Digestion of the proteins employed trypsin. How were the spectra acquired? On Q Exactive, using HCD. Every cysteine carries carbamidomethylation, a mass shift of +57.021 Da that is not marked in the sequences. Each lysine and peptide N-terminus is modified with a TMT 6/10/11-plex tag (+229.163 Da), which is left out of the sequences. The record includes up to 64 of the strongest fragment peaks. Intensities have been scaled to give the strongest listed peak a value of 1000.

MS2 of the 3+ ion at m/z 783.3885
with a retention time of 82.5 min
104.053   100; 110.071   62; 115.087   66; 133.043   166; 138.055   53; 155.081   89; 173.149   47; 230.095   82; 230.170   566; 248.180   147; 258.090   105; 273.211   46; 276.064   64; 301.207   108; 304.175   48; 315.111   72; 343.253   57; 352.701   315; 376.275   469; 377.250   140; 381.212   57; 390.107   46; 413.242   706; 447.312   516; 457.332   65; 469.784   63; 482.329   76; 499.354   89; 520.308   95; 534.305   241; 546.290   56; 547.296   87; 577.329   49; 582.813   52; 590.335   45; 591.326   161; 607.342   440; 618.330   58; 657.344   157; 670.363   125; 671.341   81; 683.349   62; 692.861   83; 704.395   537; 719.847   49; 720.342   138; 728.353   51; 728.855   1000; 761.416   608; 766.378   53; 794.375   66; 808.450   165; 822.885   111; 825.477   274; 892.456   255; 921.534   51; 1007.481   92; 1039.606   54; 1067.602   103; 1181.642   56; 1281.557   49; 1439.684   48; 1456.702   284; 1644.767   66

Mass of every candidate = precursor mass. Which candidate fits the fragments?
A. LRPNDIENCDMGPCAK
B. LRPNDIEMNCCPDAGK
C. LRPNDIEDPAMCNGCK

A - LRPNDIENCDMGPCAK. In terms of matched b and y ions, the counts are 26 for A, 9 for B and 9 for C.

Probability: 0.99
Interpreted peaks:
Imm-M: 104.053
Imm-C(cam): 133.043
internal GP: 155.081
internal PC-CO: 230.095
intact tag: 230.170
internal PC: 258.090
internal CD: 276.064
y3^2+: 304.175
internal GPC: 315.111
b1: 343.253
y4^2+: 352.701
y1: 376.275
y5^2+: 381.212
internal NCD: 390.107
b5^2+: 413.242
y2: 447.312
b6^2+: 469.784
b2-NH3: 482.329
b2: 499.354
b7^2+: 534.305
b8-NH3^2+: 582.813
b8^2+: 591.326
y3: 607.342
b9^2+: 671.341
y4: 704.395
b10-H2O^2+: 719.847
b10-NH3^2+: 720.342
b10^2+: 728.855
y5: 761.416
b11^2+: 794.375
b5-NH3: 808.450
b12^2+: 822.885
b5: 825.477
y6: 892.456
b6-NH3: 921.534
y7: 1007.481
a7: 1039.606
b7: 1067.602
b8: 1181.642
y9: 1281.557
b10-NH3: 1439.684
b10: 1456.702
b12: 1644.767